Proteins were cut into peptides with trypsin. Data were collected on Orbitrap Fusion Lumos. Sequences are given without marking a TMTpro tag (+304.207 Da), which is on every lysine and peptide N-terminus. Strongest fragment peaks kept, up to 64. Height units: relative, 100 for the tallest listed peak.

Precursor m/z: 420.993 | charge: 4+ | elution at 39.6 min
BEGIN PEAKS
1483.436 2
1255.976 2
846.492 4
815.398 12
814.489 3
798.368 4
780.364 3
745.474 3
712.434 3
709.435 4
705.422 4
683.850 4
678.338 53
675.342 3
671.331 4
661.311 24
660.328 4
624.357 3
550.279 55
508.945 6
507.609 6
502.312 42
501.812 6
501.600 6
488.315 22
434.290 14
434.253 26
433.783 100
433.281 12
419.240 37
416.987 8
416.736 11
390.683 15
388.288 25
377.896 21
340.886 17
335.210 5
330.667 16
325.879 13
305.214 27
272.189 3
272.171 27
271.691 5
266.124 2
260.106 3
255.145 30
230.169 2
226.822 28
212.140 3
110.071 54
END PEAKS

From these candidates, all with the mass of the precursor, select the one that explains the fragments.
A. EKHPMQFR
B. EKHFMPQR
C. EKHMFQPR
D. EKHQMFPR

Choice D (EKHQMFPR). b and y ions matched in the spectrum: 7 for A, 7 for B, 8 for C and 11 for D.

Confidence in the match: 0.99
Ion assignments:
* 110.07 = imm. H
* 255.15 = y2-17
* 260.11 = internal QM
* 266.12 = internal HQ
* 272.17 = y2
* 305.21 = intact tag
* 335.21 = b3^3
* 377.90 = b4^3
* 416.74 = precursor-17^4
* 416.99 = precursor-17^4 M+1
* 419.24 = y3
* 433.78 = b2^2
* 434.25 = b1
* 502.31 = b3^2
* 550.28 = y4
* 624.36 = y7^2
* 661.31 = y5-17
* 678.34 = y5
* 798.37 = y6-17
* 815.40 = y6